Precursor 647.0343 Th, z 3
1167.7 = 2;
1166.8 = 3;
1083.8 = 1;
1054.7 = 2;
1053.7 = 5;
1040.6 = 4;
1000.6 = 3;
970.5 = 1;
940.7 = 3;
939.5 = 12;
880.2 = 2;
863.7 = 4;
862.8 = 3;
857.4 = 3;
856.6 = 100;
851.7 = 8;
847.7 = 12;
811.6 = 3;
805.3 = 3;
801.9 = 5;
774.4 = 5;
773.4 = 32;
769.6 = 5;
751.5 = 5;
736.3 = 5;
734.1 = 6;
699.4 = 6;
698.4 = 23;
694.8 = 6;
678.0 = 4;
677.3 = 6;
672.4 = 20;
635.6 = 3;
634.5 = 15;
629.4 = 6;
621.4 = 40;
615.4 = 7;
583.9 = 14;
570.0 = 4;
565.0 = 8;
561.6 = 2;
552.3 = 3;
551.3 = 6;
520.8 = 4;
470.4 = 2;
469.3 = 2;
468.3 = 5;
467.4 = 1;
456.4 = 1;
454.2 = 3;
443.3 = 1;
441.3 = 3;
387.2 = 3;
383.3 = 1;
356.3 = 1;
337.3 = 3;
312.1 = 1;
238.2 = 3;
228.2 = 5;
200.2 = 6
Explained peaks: 238.2 y2, 337.3 y3, 468.3 y4, 615.4 y5, 672.4 y6, 773.4 y7, 1000.6 y9, 565.0 y10(2+), 621.4 y11(2+), 751.5 y13(2+), 856.6 y15(2+), 228.2 b2, 551.3 b5, 698.4 b6, 811.6 b7, 939.5 b8, 1053.7 b9, 1166.8 b10, 583.9 b10(2+), 634.5 b11(2+), 801.9 b14(2+), 851.7 b15(2+), 880.2 b16(2+), 847.7 y15-H2O(2+), 200.2 a2, 469.3 y4 iso1, 552.3 b5 iso1, 699.4 b6 iso1, 774.4 y7 iso1, 940.7 b8 iso1, 1054.7 b9 iso1, 1167.7 b10 iso1
Leading candidate: NIPLLFLQNITGFMVGR[+6.0201], high
Elemental formula: C84[13C]6H145N23O22S | Matched intensity: 81% | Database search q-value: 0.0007 | Species: Homo sapiens | Order not fixed by the main ion series: N1-I2, P3-L4

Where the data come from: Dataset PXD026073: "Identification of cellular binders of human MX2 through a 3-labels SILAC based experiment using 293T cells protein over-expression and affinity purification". Taxon: Homo sapiens. Sample details: strain: 293T; material: cell lysate; extract: streptavidin affinity purification. Protease for the digest: trypsin. Instrument: LTQ Orbitrap Velos. Low-resolution MS/MS; allow 0.5 m/z on fragment masses.